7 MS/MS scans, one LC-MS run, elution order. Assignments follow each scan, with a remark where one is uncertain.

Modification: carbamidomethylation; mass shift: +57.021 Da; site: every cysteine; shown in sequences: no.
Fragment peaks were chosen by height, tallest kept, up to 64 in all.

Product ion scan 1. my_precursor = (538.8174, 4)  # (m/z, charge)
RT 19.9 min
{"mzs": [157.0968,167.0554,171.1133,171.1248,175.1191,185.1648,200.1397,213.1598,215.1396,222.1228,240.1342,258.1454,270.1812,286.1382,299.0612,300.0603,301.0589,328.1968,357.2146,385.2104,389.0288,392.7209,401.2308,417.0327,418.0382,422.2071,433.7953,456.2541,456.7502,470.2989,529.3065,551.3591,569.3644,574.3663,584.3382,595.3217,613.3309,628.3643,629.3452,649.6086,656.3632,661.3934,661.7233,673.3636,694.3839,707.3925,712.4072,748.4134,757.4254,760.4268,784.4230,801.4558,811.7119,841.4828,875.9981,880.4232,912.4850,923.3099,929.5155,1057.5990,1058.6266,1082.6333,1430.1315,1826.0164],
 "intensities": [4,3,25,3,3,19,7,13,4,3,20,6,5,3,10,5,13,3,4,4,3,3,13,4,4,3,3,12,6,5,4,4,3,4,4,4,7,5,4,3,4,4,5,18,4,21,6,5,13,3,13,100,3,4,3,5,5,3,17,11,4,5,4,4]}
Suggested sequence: unidentified

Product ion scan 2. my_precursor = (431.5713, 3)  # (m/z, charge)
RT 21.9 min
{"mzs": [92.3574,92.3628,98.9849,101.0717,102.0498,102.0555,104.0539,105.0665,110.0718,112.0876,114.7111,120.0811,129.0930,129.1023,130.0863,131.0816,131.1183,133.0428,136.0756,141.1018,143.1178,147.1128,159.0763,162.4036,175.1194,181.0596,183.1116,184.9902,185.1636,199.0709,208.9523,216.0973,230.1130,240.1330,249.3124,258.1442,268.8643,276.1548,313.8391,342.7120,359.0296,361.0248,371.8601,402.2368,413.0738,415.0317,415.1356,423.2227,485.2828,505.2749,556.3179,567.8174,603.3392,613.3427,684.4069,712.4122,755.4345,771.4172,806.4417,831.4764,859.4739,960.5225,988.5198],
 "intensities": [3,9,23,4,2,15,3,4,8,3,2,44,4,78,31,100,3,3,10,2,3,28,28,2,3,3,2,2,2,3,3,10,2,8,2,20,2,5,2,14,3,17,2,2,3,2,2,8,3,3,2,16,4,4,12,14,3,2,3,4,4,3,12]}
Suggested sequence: SASQLRQVFEK
Probability: 90%
Modified residues: none
Mass error: +2.8 ppm
Fragment matches:
131.08	a2
129.10	y1-H2O
120.08	imm. F
130.09	y1-NH3
159.08	b2
147.11	y1
258.14	y2-H2O
567.82	y9^2+
102.06	imm. E
216.10	int. SQ
423.22	y3
276.15	y2
101.07	imm. Q
603.34	y10^2+
485.28	int. SQLR
112.09	imm. R-NH3
806.44	y6
771.42	b7

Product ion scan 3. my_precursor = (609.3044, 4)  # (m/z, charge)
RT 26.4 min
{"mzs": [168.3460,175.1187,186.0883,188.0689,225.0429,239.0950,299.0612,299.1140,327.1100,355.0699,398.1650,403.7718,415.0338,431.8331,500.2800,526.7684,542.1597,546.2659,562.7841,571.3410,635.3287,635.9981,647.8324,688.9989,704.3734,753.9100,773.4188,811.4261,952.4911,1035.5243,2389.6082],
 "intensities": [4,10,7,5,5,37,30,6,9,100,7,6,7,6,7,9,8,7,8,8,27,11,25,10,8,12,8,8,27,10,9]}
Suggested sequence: VSPSCPNADVIKNPCTLRSYR
Probability: 90%
Modified residues: only the fixed ones
Mass error: -0.3 ppm
Fragment matches:
635.33	y16^3+
952.49	y16^2+
647.83	y10^2+
753.91	y12^2+
175.12	y1
526.77	y8^2+
704.37	y11^2+
811.43	y13^2+
398.17	int. PNAD

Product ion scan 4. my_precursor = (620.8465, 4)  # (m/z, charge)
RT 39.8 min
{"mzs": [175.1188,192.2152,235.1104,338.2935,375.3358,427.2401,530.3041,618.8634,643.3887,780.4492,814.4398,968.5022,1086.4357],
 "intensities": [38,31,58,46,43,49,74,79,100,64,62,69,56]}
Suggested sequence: SGKPQELLDLYGISAKHIANAVR
Probability: 90%
Modified residues: none
Mass error: +0.9 ppm
Fragment matches:
643.39	y6
618.86	y12^2+
530.30	y5
968.50	b9
780.45	y7
814.44	y15^2+
427.24	b8^2+
175.12	y1

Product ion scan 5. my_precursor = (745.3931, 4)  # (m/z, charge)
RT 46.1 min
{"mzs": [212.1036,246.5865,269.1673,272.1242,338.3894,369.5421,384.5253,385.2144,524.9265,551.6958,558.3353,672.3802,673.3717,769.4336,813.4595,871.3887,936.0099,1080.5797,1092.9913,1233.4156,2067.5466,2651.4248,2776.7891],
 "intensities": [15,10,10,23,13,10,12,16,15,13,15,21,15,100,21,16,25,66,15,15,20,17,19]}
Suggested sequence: VDGIVSGFEEKLNKDGPIPDVPNAIQAR
Probability: 60%
Could also be: none of these (confidence 40%)
Fragment matches:
769.43	y7
1080.58	y10
272.12	b3
672.38	y6
212.10	int. PN
558.34	y5

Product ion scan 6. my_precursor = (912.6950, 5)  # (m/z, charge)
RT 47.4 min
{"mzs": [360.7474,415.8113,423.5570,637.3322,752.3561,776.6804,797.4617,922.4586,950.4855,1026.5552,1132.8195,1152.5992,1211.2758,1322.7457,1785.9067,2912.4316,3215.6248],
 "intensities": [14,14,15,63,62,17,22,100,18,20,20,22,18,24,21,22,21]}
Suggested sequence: not identified

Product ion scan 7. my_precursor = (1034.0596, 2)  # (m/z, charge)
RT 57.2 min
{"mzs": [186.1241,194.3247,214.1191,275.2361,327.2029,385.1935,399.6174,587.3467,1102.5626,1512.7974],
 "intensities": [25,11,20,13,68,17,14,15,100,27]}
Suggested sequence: NVLLDPSLLPGGGAVEMAVSK
Probability: 60%
Could also be: none of these (confidence 40%)
Fragment matches:
1102.56	y12
327.20	b3
1512.80	y16
186.12	a2
214.12	b2

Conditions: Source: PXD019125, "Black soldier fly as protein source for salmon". The sample comes from Salmo salar. Skin mucus soluble protein (20 µg in PBS, pH 8 with ammonium bicarbonate) digested with trypsin overnight; nanoLC (Ultimate 3000) coupled to Q Exactive LC-MS/MS; MaxQuant label-free (MaxLFQ) quantification against salmon proteome. Recorded for this sample: material: skin mucus; time: 7 weeks of feeding. Proteolysis: trypsin. Instrument: Q Exactive, HCD.